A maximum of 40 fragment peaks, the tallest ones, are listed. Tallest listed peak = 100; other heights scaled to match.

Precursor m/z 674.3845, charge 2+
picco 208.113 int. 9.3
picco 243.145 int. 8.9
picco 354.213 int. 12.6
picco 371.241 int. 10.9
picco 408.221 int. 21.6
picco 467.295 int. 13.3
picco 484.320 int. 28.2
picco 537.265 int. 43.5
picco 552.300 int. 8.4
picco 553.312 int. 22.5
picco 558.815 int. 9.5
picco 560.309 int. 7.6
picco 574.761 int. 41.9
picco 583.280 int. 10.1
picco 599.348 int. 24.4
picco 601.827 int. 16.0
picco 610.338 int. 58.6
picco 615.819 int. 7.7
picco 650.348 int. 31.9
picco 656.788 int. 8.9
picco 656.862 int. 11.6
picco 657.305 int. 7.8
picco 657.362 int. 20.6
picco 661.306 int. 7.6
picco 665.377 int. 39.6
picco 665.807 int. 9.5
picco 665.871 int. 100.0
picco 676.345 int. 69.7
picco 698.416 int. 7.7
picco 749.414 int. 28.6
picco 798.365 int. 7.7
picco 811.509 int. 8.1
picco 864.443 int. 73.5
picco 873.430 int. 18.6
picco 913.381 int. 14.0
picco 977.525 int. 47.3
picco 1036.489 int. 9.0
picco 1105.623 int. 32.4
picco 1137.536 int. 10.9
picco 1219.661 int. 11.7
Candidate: KNKIDVIEGFGK, 99%
Theoretical neutral mass: 1346.7558 Da | Error: -1.0 ppm | Bond coverage: 8 of 11
Peaks accounted for: p-NH3 2+ 665.871, y8 864.443, y11 2+ 610.338, y9 977.525, y5 537.265, p-H2O 2+ 665.377, y10 1105.623, y6 650.348, y7 749.414, b4 484.320, b5 599.348, y10 2+ 553.312, y4 408.221, y11-NH3 2+ 601.827, b4-NH3 467.295, b3-NH3 354.213, y11 1219.661, b3 371.241, b2 243.145, b7 811.509, b6 698.416

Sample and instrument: Taxon: Flavobacterium sp. F52. Recorded for this sample: strain: DSM2064 (UW101); material: whole cells; medium: minimal A medium with xyloglucan. Proteins were proteolysed with trypsin. The measurements were made on Orbitrap Fusion.